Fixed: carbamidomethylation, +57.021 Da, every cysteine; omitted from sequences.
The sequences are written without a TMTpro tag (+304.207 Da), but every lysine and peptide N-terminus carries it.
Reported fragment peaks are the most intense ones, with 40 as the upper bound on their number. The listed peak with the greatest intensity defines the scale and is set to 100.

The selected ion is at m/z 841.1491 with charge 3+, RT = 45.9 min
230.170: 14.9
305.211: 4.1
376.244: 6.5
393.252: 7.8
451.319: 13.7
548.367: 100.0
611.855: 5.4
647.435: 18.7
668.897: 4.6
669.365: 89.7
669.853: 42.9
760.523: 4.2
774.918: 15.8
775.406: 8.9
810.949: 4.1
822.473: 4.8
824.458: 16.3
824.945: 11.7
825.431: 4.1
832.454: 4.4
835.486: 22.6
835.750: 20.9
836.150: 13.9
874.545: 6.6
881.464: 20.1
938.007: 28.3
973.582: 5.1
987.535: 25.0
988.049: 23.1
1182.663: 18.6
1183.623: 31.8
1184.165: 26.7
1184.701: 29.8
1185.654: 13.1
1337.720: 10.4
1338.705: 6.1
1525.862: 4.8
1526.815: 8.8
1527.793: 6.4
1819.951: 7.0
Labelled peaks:
305.211,tag ion
376.244,b1
451.319,y1
548.367,y2
611.855,b6++
647.435,y3
669.365,b7++
760.523,y4
774.918,b9++
824.458,b10++
835.486,prec-NH3+++
874.545,y5
881.464,b11++
938.007,b12++
987.535,b13++
1184.701,y8
1337.720,b7
Match: AENKGNDPNVNIVPK
P(correct): 0.99
PTMs: only the fixed ones
Monoisotopic mass: 2520.4482 Da
Precursor mass error: -9.0 ppm
Backbone bonds with an ion: 9 of 14
Neutral mass: 2520.425 Da
Residues the ladder does not order: E2-N6, P8-N9

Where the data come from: Species listed for the study: Homo sapiens and Bos taurus. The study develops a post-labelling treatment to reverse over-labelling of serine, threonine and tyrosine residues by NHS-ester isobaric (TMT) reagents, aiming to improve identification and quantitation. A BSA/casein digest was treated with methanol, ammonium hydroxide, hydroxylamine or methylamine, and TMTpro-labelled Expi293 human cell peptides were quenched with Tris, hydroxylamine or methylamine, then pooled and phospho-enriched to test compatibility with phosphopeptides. Sample conditions: strain: Expi293; material: cell line tryptic peptides; treatment: Tris quench. Digestion of the proteins employed trypsin. Run on Orbitrap Ascend, fragmented with HCD.